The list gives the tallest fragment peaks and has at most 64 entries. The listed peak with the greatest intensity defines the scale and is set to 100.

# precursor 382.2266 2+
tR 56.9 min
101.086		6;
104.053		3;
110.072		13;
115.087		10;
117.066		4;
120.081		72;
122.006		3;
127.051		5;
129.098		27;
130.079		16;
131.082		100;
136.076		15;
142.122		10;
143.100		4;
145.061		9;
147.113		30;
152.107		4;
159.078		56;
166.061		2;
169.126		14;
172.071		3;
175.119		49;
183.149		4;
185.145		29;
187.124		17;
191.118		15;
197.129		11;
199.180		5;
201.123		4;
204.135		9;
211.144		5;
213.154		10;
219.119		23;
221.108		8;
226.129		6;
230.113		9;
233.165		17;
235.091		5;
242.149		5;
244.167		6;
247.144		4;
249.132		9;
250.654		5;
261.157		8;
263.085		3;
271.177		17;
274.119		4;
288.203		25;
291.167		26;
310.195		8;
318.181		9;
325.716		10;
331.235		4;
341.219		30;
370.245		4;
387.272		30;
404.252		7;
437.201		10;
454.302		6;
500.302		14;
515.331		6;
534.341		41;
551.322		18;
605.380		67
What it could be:
1. SAAFVLR, near certain
Modifications: none
Backbone bonds with an ion: 5 of 6
Ion assignments: 120.081 immonium F, 131.082 a2+, 159.078 b2+, 175.119 y1+, 230.113 b3+, 247.144 internal FV, 271.177 y2-NH3+, 288.203 y2+, 318.181 internal AFV, 370.245 y3-NH3+, 387.272 y3+, 534.341 y4+, 605.380 y5+

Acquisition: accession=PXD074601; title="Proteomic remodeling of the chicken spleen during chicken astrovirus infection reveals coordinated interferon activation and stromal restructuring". The sample analysed here came from Gallus gallus. The sample: strain: specific-pathogen-free White Leghorn; material: spleen; time: 4 days post-infection. Peptides were produced with trypsin as the protease. MS instrument: Q Exactive.